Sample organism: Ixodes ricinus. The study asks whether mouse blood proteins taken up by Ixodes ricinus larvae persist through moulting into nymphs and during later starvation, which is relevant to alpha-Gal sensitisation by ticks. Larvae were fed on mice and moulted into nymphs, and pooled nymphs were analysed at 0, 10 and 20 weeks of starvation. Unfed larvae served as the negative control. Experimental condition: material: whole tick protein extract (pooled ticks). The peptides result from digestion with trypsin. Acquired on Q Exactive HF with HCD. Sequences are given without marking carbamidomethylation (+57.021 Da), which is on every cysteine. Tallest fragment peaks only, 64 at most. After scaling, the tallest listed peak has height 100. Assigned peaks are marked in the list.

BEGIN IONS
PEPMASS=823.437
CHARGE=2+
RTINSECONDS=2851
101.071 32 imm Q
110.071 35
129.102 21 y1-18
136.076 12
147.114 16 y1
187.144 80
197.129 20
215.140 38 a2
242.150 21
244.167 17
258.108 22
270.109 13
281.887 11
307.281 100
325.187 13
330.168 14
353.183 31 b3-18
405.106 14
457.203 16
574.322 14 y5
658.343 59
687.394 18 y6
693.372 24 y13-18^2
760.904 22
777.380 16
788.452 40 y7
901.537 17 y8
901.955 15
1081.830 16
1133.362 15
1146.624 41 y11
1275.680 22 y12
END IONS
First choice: ELQEGSTLTLQDALK
Confidence: secure
Other candidates: nothing close
Molecular formula: C70H120N18O27 | Monoisotopic mass: 1644.8570 Da | Share of listed intensity explained: 37% | Bond coverage: 7 of 14 | Precursor neutral mass: 1644.859 Da | Order taken from the database: E1-Q3, G5-T7, Q11-L14